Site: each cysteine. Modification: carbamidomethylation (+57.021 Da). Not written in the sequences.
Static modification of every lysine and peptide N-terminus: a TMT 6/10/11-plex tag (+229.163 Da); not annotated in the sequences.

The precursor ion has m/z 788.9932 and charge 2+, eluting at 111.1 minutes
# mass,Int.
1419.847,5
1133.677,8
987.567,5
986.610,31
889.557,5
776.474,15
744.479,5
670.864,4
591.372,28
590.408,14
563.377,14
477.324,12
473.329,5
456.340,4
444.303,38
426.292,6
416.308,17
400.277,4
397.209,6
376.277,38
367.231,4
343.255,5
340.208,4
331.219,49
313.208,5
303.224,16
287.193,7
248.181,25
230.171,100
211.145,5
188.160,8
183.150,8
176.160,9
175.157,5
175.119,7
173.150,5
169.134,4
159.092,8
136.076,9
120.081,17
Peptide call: TIFPLGELTK (99%)
Modified residues: only the fixed ones | Elemental formula: C69[13C]8H127N13[15N]2O19 | Matched intensity: 76% | Cleavages seen: 8 of 9 | Source protein: Mitochondrial tRNA-specific 2-thiouridylase 1 (Trmu, Q9DAT5) | Protein positions: 188-197 | Neutral mass: 1575.972 Da
Annotation: 376.28 y1; 477.32 y2; 590.41 y3; 776.47 y5; 889.56 y6; 986.61 y7; 1133.68 y8; 331.22 b1; 444.30 b2; 591.37 b3; 987.57 b7; 426.29 b2-H2O; 303.22 a1; 416.31 a2; 563.38 a3; 183.15 int PL-CO; 211.15 int PL; 397.21 int PLGE; 120.08 F immonium; 230.17 intact tag

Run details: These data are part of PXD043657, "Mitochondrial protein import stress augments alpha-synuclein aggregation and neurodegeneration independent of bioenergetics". Sample from Mus musculus. Sample details: material: spinal cord, Triton X-100 insoluble fraction; extract: 0.5% Triton X-100 insoluble fraction. The enzyme used for digestion was trypsin. Run on Orbitrap Fusion Lumos.